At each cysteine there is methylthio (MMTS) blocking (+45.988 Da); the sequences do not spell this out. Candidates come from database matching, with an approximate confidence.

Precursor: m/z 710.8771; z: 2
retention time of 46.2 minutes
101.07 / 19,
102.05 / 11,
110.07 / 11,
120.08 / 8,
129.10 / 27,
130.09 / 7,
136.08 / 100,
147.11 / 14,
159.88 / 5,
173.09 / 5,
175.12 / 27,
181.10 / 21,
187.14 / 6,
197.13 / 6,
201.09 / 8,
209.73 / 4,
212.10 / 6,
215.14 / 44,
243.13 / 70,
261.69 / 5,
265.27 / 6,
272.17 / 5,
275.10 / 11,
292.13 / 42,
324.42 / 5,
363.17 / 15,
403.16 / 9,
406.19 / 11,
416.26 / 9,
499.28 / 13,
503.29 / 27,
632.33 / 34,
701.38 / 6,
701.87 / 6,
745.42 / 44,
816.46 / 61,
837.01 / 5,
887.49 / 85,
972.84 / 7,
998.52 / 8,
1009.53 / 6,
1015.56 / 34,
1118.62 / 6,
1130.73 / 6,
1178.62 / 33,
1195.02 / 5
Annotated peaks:
  175.12 y1 +R
  416.26 y3 +IQ
  503.29 y4 +S
  632.33 y5 +E
  745.42 y6 +L
  816.46 y7 +A
  887.49 y8 +A
  1015.56 y9 +Q
  1178.62 y10 +Y
  243.13 b2 +LE
  406.19 b3 +Y
  998.52 y9-17
  499.28 y9-18(2+)
  215.14 a2
  701.87 precursor-18(2+)
  292.13 internal-YQ
  363.17 internal-YQA
  101.07 Imm-Q
  102.05 Imm-E
  136.08 Imm-Y
What it could be:
  LEYQAALESIQR (very high, 99%)
PTMs: none | Formula: C62H101N17O21 | Intensity explained: 77% | Cleavages seen: 9 of 11 | Precursor neutral mass: 1419.740 Da | Order not shown by the fragments: L1-E2, I10-Q11

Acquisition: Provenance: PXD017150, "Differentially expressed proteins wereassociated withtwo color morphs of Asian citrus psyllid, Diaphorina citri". In terms of species, the sample is from Diaphorina citri. Proteolysis: trypsin. The instrument was Q Exactive.